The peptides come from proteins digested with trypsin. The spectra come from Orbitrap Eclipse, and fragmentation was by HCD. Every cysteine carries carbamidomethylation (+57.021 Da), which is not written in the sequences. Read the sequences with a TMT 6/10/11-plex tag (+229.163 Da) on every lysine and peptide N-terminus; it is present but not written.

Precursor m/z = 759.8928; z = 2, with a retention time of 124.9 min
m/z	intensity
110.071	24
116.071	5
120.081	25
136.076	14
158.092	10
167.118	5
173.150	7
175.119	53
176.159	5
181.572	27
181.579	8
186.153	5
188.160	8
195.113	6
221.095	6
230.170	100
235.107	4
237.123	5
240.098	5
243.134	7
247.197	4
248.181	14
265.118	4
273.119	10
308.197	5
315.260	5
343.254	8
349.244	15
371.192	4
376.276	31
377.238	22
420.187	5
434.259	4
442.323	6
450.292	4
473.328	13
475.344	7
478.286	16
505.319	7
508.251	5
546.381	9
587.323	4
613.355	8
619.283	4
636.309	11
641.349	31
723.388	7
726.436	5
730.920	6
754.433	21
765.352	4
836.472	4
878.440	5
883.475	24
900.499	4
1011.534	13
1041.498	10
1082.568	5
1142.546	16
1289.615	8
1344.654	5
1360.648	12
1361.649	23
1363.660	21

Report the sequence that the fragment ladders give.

The precursor ion (m/z 759.8928, charge 2+) has a neutral mass of 1517.771 Da.

y series, reading in from the C-terminus, initial value water plus a proton (19.018):
y1 175.119: +156.101 = R
y ion 508.251: +333.132 = perhaps F + W, or M(+15.99) + W (order unknown)
y ion 636.309: +128.058 = Q
y ion 765.352: +129.043 = E
y ion 878.440: +113.088 = L/I
y ion 1041.498: +163.058 = Y
y ion 1142.546: +101.048 = T
Gap from the last y ion to MH+: 376.23 = F with the terminal +229.16

b series read N-terminus first; origin at a proton (1.007):
b1 377.238: +376.231 = F with the terminal +229.16
b2 478.286: +101.048 = T
b3 641.349: +163.063 = Y
b4 754.433: +113.084 = L/I
b5 883.475: +129.042 = E
b6 1011.534: +128.059 = Q
b7 1082.568: +71.034 = A
b9 1344.654: +262.086 = perhaps D + F, or M + M (order unknown)
Taking water and the last b ion from MH+ leaves 156.11 = R

Reading, N- to C-terminus: FTYLEQA<262.086>R (unresolved stretches are given as masses). Each L may be isoleucine.

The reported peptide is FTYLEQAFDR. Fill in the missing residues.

Gap 262.086 -> FD (262.095)
Whole peptide: calculated 1517.772 Da, measured 1517.771.

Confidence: confident, 99%
Peak labels: 120.081 [immonium F] | 136.076 [immonium Y] | 158.092 [y1-NH3+] | 175.119 [y1+] | 230.170 [intact tag] | 237.123 [internal-TY-CO] | 243.134 [internal-LE] | 265.118 [internal-TY] | 273.119 [y2-NH3+] | 349.244 [a1+] | 371.192 [internal-LEQ] | 377.238 [b1+] | 420.187 [y3-NH3+] | 450.292 [a2+] | 478.286 [b2+] | 508.251 [y4+] | 613.355 [a3+] | 619.283 [y5-NH3+] | 636.309 [y5+] | 641.349 [b3+] | 726.436 [a4+] | 754.433 [b4+] | 765.352 [y6+] | 878.440 [y7+] | 883.475 [b5+] | 1011.534 [b6+] | 1041.498 [y8+] | 1082.568 [b7+] | 1142.546 [y9+] | 1344.654 [b9+]